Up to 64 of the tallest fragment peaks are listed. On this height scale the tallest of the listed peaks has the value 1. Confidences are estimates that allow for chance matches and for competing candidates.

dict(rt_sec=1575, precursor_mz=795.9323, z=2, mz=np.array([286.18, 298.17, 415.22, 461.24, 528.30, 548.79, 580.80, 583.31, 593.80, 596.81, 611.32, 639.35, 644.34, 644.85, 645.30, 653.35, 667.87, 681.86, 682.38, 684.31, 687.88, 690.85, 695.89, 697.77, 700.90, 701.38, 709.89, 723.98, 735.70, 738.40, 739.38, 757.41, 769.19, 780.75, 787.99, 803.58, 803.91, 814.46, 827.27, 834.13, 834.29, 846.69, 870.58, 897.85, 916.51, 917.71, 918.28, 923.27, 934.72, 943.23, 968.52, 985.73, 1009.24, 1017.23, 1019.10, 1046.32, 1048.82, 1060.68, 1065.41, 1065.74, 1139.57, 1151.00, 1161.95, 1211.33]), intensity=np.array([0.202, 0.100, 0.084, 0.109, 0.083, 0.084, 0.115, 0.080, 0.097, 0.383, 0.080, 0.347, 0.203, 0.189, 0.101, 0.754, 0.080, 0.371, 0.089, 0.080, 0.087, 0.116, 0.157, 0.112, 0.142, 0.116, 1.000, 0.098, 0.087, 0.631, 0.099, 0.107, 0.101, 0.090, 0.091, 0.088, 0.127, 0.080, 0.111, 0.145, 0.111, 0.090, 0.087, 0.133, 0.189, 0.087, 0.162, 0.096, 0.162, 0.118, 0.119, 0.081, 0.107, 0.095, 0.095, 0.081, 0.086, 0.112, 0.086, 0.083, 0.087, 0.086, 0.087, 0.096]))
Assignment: IPSYKWKTDSVIGP (secure)
Monoisotopic mass: 1589.8453 Da
Error: +3.0 ppm
Matched intensity: 40%
Source protein: CUB and zona pellucida-like domain-containing protein 1 (Cuzd1, P70412)
Location: 524-537
Residues the ladder does not order: K5-V11
Assignments:
* 286.18 = y3+
* 298.17 = b3+
* 415.22 = internal DSVI
* 461.24 = b4+
* 644.34 = b11-H2O++
* 653.35 = b11++
* 681.86 = y12-H2O++
* 690.85 = y12++
* 701.38 = b12-NH3++
* 709.89 = b12++
* 738.40 = b13++
* 739.38 = y13++
* 757.41 = b6-H2O+

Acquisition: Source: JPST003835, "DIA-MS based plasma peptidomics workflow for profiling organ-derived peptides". The sample analysed here came from Mus musculus. These are peptides measured without any protease digest. Which instrument? timsTOF HT.